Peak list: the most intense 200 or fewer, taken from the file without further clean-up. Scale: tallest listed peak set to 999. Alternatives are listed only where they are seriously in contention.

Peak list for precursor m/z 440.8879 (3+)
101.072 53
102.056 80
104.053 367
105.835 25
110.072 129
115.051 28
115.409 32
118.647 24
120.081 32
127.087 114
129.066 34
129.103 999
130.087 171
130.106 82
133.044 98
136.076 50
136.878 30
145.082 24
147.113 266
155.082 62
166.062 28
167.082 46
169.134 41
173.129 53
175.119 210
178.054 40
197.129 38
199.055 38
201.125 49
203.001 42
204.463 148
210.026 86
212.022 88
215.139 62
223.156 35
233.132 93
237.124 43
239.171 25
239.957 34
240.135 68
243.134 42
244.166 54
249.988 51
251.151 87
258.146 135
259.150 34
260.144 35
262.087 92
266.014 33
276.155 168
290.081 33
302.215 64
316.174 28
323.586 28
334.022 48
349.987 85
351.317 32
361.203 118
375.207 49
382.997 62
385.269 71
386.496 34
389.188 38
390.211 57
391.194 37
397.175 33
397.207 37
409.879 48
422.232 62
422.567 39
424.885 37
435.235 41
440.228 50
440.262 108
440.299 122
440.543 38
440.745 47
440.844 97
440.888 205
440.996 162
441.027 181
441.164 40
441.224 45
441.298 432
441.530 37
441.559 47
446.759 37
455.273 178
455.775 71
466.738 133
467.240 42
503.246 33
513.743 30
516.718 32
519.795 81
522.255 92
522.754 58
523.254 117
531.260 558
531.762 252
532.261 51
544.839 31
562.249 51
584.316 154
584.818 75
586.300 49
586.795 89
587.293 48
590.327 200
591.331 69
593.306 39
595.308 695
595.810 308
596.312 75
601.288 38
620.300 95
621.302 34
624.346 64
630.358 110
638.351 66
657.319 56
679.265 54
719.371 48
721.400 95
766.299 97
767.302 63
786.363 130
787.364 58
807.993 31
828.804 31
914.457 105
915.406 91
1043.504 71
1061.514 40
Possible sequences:
* MKELREEEEK (prob. 0.99)
Modified residues: none
Theoretical neutral mass: 1319.6391 Da
Error: +2.1 ppm
Matched intensity: 44%
Cleavages seen: 5 of 9
Taxon: Homo sapiens
Neutral mass: 1319.642 Da
Annotated peaks:
102.056 → E immonium
104.053 → M immonium
129.103 → y(1)-18
130.087 → y(1)-17
130.106 → y(1)-18+i
147.113 → y(1)
258.146 → y(2)-18
259.150 → y(2)-18+i
260.144 → b(2)
276.155 → y(2)
389.188 → b(3)
397.207 → y(9)^3
440.888 → precursor^3
466.738 → y(7)^2
467.240 → y(7)^2+i
522.255 → y(8)-18^2
522.754 → y(8)-18^2+i
523.254 → b(8)^2
531.260 → y(8)^2
531.762 → y(8)^2+i
532.261 → y(8)^2+2i
586.300 → y(9)-18^2
586.795 → y(9)-17^2
587.293 → y(9)-17^2+i
595.308 → y(9)^2
595.810 → y(9)^2+i
596.312 → y(9)^2+2i
914.457 → y(7)-18
1043.504 → y(8)-18
1061.514 → y(8)

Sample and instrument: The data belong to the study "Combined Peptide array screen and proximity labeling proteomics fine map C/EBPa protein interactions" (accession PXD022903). In terms of species, the sample is from Homo sapiens. Recorded for this sample: strain: NB4; material: cells; genotype: BirA* ligase only (control); extract: neutravidin pulldown of biotinylated proteins; method: BioID, label-free DDA, Q Exactive HF-X. Digestion enzyme: trypsin. Dissociation method: HCD.